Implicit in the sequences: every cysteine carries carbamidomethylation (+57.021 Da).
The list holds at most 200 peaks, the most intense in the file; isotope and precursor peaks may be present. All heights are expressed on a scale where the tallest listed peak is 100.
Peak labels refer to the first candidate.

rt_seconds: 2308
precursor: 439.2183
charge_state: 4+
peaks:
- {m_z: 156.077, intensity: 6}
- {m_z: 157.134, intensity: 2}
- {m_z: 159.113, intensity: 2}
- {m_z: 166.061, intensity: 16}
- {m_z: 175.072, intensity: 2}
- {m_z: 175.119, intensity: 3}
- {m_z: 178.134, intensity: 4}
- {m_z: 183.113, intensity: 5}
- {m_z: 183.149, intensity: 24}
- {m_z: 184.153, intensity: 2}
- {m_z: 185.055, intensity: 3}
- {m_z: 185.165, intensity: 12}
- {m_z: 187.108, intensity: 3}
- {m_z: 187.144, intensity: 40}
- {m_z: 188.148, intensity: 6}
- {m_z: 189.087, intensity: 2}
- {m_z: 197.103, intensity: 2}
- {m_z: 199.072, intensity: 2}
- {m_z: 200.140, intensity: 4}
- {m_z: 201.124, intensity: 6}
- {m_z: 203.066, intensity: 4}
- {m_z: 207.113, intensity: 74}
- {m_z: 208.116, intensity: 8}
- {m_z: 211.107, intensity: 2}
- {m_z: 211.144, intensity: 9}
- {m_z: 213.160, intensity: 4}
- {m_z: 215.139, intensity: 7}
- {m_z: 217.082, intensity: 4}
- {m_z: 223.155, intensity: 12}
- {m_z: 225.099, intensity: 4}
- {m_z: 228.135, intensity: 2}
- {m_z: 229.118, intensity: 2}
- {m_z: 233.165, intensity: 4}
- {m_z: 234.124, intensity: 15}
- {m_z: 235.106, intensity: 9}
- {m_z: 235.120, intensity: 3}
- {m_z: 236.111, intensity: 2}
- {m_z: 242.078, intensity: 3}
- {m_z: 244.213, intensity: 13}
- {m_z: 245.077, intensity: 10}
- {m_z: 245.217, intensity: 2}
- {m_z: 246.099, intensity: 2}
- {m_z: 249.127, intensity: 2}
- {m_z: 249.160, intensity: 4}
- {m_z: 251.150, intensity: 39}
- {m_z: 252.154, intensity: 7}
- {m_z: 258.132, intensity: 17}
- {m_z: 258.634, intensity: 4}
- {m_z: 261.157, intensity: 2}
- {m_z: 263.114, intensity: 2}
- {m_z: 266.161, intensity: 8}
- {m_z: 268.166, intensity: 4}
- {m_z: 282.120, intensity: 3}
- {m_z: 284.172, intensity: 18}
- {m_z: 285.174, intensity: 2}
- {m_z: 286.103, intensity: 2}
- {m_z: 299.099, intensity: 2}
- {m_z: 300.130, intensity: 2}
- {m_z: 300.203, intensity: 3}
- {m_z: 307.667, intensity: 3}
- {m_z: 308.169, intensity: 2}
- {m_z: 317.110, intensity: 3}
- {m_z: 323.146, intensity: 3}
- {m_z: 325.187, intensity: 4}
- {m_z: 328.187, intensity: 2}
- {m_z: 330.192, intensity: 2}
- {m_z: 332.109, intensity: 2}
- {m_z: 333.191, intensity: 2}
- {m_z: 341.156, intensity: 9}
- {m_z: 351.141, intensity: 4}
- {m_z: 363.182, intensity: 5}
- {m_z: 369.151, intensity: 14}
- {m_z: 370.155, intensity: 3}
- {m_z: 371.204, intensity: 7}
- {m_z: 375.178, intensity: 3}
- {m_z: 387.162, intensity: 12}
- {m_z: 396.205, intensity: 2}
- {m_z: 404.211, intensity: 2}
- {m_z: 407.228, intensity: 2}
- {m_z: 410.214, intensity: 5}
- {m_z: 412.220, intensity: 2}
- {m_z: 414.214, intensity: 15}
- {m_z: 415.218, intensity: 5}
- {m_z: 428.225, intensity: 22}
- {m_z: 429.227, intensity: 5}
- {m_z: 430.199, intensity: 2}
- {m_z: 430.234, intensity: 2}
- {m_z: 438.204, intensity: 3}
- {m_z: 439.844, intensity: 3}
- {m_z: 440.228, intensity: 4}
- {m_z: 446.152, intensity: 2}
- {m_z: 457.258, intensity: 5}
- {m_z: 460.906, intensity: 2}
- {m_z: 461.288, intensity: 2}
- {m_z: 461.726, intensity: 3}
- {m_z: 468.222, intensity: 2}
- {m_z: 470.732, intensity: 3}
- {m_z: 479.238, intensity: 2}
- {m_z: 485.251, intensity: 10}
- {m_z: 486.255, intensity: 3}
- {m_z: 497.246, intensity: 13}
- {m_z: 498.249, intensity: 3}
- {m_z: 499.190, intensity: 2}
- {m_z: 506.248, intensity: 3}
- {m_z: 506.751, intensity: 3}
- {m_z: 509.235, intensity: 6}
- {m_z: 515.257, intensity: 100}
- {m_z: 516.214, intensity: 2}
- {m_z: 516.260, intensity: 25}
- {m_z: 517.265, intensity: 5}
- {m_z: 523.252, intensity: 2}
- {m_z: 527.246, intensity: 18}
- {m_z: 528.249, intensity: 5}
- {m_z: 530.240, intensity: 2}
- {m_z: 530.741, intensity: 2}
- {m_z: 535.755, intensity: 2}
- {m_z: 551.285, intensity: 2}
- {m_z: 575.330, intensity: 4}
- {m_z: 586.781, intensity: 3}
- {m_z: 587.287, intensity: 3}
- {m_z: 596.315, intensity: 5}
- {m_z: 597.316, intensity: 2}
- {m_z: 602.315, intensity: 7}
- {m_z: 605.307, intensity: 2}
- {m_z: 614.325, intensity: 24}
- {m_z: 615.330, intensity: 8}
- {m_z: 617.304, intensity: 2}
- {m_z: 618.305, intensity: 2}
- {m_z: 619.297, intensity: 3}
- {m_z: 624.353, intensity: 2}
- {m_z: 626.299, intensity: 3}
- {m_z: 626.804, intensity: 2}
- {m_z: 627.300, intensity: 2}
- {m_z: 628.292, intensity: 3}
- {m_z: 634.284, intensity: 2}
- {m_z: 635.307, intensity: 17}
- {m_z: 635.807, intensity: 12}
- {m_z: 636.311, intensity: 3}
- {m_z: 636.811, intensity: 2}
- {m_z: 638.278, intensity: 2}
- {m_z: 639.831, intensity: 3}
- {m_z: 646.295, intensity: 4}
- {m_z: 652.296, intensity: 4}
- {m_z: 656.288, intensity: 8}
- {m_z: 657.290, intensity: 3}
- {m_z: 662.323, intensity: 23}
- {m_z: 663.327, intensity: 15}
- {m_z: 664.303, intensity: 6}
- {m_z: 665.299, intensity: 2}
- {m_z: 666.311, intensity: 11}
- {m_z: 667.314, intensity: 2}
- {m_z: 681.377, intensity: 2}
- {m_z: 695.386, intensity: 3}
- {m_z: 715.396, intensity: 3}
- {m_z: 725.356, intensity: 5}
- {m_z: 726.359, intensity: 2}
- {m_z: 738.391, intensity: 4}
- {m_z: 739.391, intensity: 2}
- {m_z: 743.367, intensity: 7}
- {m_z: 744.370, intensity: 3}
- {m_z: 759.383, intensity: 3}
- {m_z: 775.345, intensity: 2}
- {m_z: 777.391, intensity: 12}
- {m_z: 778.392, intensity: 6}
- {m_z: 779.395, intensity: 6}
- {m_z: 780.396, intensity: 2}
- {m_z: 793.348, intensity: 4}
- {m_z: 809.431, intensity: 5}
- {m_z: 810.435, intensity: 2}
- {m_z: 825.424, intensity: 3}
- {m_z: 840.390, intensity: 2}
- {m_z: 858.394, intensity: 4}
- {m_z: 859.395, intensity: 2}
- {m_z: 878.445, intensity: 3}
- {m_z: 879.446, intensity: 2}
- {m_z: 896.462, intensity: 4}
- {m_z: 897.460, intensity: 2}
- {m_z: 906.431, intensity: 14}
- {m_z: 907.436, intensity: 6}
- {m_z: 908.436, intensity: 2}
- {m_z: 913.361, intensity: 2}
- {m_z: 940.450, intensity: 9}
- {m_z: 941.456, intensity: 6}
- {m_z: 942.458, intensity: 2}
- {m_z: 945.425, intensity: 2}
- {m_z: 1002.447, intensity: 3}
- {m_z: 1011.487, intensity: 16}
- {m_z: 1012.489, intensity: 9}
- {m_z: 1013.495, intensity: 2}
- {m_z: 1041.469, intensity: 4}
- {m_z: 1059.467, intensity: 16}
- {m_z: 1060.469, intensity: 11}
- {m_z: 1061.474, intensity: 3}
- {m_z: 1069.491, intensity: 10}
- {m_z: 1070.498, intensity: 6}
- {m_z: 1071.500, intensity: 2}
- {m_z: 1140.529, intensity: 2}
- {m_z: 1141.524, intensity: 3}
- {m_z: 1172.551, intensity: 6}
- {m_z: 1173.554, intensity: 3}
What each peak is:
ion	m/z
y2 +HK	284.172
y3 +S	371.204
y4 +G	428.225
y5 +S	515.257
y5++	258.132
y6 +V	614.325
y6++	307.667
y7 +E	743.367
y8 +D	858.394
y9 +S	945.425
y10 +G	1002.447
y11 +G	1059.467
y11++	530.240
y12 +L	1172.551
y12++	586.781
y13++ +P	635.307
b2 +AY	235.106
b4 +LH	485.251
b6 +PL	695.386
b8 +GG	809.431
b9 +S	896.462
b10 +D	1011.487
b10++	506.248
b11 +E	1140.529
y2-H2O	266.161
y4-H2O	410.214
y5-H2O	497.246
y5-H2O++	249.127
y6-H2O	596.315
y7-H2O	725.356
y7-H2O++	363.182
y8-H2O	840.390
y13-H2O++	626.299
b4-H2O++	234.124
b9-H2O	878.445
a2	207.113
a4	457.258
internal-VS-CO	159.113
internal-SD-CO	175.072
internal-PL-CO	183.149
internal-SD-H2O	185.055
internal-VS	187.108
internal-SH-CO	197.103
internal-EV-CO	201.124
internal-SD	203.066
internal-EV-H2O	211.107
internal-PL	211.144
internal-DE-CO	217.082
internal-LH-CO	223.155
internal-SH	225.099
internal-LGG	228.135
internal-EV	229.118
internal-HP	235.120
internal-DE	245.077
internal-LH	251.150
internal-PLG	268.166
internal-GSH	282.120
internal-GGSD	317.110
internal-PLGG	325.187
internal-SDE	332.109
internal-SGSH	369.151
internal-PLGGS	412.220
internal-YLH	414.214
internal-LHPL	461.288
internal-PLGGSD	527.246
internal-PL-CO isotope	184.153
a2 isotope	208.116
b2 isotope	236.111
internal-LH isotope	252.154
y5++ isotope	258.634
y2 isotope	285.174
y6++ isotope	308.169
internal-SGSH isotope	370.155
internal-YLH isotope	415.218
y4 isotope	429.227
y4 2nd isotope	430.234
b4 isotope	486.255
y5-H2O isotope	498.249
b10++ isotope	506.751
y5 isotope	516.260
y5 2nd isotope	517.265
internal-PLGGSD isotope	528.249
y11++ isotope	530.741
y12++ isotope	587.287
y6-H2O isotope	597.316
y6 isotope	615.330
y13-H2O++ isotope	626.804
y13-H2O++ 2nd isotope	627.300
y13++ isotope	635.807
y13++ 2nd isotope	636.311
y13++ 3rd isotope	636.811
y7-H2O isotope	726.359
y7 isotope	744.370
b8 isotope	810.435
y8 isotope	859.395
b9-H2O isotope	879.446
b9 isotope	897.460
b10 isotope	1012.489
b10 2nd isotope	1013.495
y11 isotope	1060.469
y11 2nd isotope	1061.474
b11 isotope	1141.524
y12 isotope	1173.554
Possible sequences:
- AYLHPLGGSDEVSGSHK (confidence 0.99)
Elemental formula: C76H116N22O26; Bond coverage: 13 of 16; Neutral mass: 1752.844 Da

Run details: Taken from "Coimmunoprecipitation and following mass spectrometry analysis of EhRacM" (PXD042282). The sample was sourced from Entamoeba histolytica HM-1:IMSS. Protease used: trypsin. Acquired on Orbitrap Fusion Lumos.